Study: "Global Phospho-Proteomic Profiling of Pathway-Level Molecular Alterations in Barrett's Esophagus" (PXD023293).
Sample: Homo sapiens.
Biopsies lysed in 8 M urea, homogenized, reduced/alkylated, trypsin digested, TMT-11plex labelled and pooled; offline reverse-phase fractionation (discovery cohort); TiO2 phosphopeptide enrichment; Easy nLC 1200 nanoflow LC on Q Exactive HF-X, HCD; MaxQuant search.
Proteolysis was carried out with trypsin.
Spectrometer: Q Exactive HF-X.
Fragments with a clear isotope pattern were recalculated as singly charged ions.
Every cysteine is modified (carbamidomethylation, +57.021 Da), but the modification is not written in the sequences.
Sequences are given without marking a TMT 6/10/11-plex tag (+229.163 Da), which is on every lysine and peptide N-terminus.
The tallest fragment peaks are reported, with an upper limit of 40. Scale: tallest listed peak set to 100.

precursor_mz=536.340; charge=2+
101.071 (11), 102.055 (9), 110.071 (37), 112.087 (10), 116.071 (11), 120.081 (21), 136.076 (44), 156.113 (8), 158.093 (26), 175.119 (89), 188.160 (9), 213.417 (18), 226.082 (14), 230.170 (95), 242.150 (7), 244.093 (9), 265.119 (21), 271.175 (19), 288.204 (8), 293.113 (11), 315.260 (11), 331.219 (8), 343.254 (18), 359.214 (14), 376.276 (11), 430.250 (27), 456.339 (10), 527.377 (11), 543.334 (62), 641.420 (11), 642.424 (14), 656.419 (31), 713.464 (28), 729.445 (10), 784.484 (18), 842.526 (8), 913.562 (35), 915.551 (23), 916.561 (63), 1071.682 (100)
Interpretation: EALIQLR
Confidence: confident
Explained intensity: 46%; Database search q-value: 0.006; Measured neutral mass: 1070.665 Da
Explained peaks:
y1+	175.119
y2+	288.204
y6+	713.464
b1+	359.214
b2+	430.250
b3+	543.334
b4+	656.419
b5+	784.484
y1-NH3+	158.093
y2-NH3+	271.175
a1+	331.219
Q immonium	101.071
E immonium	102.055
R-NH3 immonium	112.087
intact tag	230.170